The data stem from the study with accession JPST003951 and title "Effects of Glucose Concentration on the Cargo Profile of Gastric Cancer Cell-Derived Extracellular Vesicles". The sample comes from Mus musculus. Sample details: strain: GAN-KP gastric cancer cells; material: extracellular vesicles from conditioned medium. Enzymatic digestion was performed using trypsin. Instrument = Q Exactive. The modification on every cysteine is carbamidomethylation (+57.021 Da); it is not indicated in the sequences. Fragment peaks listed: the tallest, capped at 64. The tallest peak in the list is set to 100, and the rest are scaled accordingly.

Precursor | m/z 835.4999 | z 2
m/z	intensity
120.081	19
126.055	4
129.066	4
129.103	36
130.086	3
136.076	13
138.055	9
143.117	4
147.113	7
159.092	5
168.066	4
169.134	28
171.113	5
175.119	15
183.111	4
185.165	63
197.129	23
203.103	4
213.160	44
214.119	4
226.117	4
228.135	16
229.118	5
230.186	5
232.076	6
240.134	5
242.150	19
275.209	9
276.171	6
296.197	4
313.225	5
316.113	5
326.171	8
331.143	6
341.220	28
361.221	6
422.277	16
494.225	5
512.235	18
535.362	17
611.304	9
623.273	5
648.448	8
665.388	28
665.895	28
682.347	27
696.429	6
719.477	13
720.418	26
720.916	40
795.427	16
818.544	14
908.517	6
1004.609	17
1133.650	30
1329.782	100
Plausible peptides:
* VLQPVEGEVAILFKK | very high, 99%
Modifications: none; Elemental formula: C79H132N18O21; Calculated mass: 1668.9814 Da; Explained intensity: 80%; Backbone bonds with an ion: 11 of 14; Protein match: CD166 antigen (Alcam, Q61490); Organism: Mus musculus; Observed mass: 1668.985 Da; Order taken from the database: V1-L2, P4-V5, G7-E8
Identified fragments:
147.11 → y1
275.21 → y2
422.28 → y3
535.36 → y4
648.45 → y5
719.48 → y6
818.54 → y7
1004.61 → y9
1133.65 → y10
1329.78 → y12
665.39 → y12(2+)
213.16 → b2
341.22 → b3
129.10 → y1-H2O
130.09 → y1-NH3
720.42 → y13-H2O(2+)
720.92 → y13-NH3(2+)
185.17 → a2
313.23 → a3
143.12 → VA-CO internal
169.13 → PV-CO internal
171.11 → VA internal
197.13 → PV internal
226.12 → QP internal
229.12 → VE internal
242.15 → LQ internal
276.17 → FK internal
316.11 → EGE internal
326.17 → PVE internal
512.24 → PVEGE internal
611.30 → PVEGEV internal
120.08 → F immonium
665.90 → y12(2+) iso1